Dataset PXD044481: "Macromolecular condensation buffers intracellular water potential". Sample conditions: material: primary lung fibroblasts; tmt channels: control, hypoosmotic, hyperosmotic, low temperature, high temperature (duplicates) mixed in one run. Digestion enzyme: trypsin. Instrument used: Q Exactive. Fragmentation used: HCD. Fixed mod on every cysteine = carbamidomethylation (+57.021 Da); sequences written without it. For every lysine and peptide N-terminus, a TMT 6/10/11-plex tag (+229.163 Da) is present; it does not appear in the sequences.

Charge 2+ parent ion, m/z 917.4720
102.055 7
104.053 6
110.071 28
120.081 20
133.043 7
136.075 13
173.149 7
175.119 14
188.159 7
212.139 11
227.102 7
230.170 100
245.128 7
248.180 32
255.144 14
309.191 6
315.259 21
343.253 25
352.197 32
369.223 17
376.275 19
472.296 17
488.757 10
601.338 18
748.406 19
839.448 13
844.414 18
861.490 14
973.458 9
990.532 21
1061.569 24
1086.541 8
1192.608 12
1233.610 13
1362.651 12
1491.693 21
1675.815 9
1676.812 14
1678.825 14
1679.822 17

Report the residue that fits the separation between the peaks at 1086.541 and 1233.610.
For a gap of 147.069, the match is phenylalanine (F), with residue mass 147.068.

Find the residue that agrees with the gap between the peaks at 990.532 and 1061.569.
It works out to 71.037, which fits alanine (A) (residue mass 71.037).

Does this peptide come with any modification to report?
No, nothing to report.

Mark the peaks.
175.119 -> y1 +R, 369.223 -> y3 +PP, 844.414 -> y7, 973.458 -> y8 +E, 1086.541 -> y9 +L, 1233.610 -> y10 +F, 1362.651 -> y11 +E, 1491.693 -> y12 +E, 343.253 -> b1 +I, 472.296 -> b2 +E, 601.338 -> b3 +E, 748.406 -> b4 +F, 861.490 -> b5 +L, 990.532 -> b6 +E, 1061.569 -> b7 +A, 1192.608 -> b8 +M, 255.144 -> y2-NH3, 352.197 -> y3-NH3, 315.259 -> a1, 102.055 -> E immonium, 104.053 -> M immonium, 120.081 -> F immonium, 133.043 -> C(cam) immonium, 230.170 -> intact tag

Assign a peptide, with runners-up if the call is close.
IEEFLEAMLCPPR
Estimated probability: 99%
Not ruled out: none

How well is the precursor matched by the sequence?
The calculated m/z equals 917.4757; accordingly, the error equals -4.0 ppm.

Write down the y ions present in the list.
y1, y3, y7, y8, y9, y10, y11 and y12.

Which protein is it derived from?
Chloride intracellular channel protein 1 (Clic1, Q9Z1Q5), residues 80 to 92.